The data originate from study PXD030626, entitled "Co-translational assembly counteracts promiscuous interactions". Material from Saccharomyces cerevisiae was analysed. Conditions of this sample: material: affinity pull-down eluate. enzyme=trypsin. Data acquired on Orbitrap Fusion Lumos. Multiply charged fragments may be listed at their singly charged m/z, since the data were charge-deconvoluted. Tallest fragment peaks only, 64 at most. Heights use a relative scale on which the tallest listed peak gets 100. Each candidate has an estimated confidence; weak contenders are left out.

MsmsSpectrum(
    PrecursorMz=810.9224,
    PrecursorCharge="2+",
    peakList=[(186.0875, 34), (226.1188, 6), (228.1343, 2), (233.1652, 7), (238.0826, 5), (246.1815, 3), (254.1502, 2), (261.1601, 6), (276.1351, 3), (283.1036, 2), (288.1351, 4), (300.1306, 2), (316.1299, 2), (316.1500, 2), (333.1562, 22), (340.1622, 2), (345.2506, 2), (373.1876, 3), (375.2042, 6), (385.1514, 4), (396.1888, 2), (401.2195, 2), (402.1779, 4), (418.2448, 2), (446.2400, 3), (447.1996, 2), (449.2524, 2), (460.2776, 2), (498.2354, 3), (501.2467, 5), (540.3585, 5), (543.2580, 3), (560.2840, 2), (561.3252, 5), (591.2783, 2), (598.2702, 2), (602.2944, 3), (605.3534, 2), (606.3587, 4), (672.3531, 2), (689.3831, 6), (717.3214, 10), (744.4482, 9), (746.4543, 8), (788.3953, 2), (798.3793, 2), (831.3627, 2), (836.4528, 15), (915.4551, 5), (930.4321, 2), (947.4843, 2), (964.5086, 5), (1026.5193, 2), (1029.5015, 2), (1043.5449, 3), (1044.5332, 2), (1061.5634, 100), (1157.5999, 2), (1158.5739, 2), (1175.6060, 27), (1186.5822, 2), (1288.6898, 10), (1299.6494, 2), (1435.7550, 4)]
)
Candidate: GQFLNPQFQTDVVK
Probability correct: 0.99
Other possibilities: nothing close
Modified residues: none | Matched intensity: 78% | Bond coverage: 11 of 13 | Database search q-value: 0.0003 | Protein match: Translation initiation factor RLI1 (RLI1, Q03195) | Organism: Saccharomyces cerevisiae | Observed mass: 1619.830 Da | Order not fixed by the main ion series: G1-Q2, V13-K14
Interpreted peaks: b(2) (186.0875) | int PQ (226.1188) | int LN (228.1343) | int FL-CO (233.1652) | y(2) (246.1815) | int FL (261.1601) | int QF (276.1351) | b(3)-NH3 (316.1299) | int TDV (316.1500) | b(3) (333.1562) | int NPQ (340.1622) | y(3) (345.2506) | int PQF (373.1876) | int FLN (375.2042) | a(4) (418.2448) | b(4) (446.2400) | y(4) (460.2776) | int PQFQ (501.2467) | b(5)-NH3 (543.2580) | b(5) (560.2840) | y(5) (561.3252) | int PQFQT (602.2944) | y(6)-NH3 (672.3531) | y(6) (689.3831) | int PQFQTD (717.3214) | y(7) (836.4528) | y(8)-NH3 (947.4843) | y(8) (964.5086) | y(9)-H2O (1043.5449) | y(9)-NH3 (1044.5332) | y(9) (1061.5634) | y(10)-H2O (1157.5999) | y(10)-NH3 (1158.5739) | y(10) (1175.6060) | y(11) (1288.6898) | y(12) (1435.7550)